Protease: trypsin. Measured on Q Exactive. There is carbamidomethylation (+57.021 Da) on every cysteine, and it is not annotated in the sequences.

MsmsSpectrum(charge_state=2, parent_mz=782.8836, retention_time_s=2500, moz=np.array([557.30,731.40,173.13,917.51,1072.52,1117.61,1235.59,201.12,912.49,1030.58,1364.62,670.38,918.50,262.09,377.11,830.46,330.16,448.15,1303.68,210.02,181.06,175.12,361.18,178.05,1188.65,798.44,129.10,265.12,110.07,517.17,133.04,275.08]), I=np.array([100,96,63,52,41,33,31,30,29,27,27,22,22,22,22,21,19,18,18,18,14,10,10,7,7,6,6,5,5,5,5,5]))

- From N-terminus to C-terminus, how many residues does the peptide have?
  Its length is 15 residues.

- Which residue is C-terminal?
  Arginine, written R.

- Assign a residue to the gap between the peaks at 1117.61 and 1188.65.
  That is a gap of 71.04, so it matches alanine (A) (residue mass 71.04).

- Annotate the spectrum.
  175.12,y1
731.40,y7
830.46,y8
917.51,y9
1030.58,y10
1117.61,y11
1188.65,y12
1303.68,y13
262.09,b2
377.11,b3
448.15,b4
517.17,b5-H2O
173.13,int(SL-CO)
201.12,int(SL)

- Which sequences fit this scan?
  1) NM[+15.9949]DASLSVPTATSVR, 99%

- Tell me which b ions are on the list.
  b2, b3 and b4.

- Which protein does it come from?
  Alpha-ketoglutarate decarboxylase (kgd, A0A9R0P5B5), residues 139 to 153.

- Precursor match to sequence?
  Calculated m/z: 782.8854; error: -2.3 ppm.

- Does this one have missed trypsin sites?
  Missed cleavages: none.